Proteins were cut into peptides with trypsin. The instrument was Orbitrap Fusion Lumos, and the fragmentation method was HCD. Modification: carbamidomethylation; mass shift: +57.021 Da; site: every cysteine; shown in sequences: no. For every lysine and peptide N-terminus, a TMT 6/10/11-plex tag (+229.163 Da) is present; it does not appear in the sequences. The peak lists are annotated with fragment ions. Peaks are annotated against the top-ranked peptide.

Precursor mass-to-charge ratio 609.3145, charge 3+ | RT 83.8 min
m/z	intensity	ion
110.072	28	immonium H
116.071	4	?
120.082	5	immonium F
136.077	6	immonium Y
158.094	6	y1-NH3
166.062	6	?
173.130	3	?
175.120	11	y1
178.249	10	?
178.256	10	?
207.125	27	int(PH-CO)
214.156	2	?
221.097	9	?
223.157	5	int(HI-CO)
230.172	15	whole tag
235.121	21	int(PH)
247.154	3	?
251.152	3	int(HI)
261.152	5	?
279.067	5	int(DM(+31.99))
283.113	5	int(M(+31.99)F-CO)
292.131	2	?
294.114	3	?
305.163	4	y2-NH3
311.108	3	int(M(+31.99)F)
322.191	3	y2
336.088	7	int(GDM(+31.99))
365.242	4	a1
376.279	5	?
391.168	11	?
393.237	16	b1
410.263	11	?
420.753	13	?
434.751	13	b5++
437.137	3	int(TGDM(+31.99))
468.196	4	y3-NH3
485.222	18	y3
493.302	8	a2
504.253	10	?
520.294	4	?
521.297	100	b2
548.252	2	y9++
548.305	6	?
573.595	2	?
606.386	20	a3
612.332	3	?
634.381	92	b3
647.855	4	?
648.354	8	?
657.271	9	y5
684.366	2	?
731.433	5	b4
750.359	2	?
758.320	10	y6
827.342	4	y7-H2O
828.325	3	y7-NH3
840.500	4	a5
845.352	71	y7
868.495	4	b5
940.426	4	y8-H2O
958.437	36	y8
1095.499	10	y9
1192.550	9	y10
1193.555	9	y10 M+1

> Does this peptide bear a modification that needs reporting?
Yes, modified as follows: dioxidation on M11.

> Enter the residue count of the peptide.
Residue count: 13.

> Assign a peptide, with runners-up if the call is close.
YQIPHISTGDM(+31.99)FR, highly likely, 90%

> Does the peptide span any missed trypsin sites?
The peptide contains none.

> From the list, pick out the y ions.
y1, y2, y3, y5, y6, y7, y8, y9 and y10.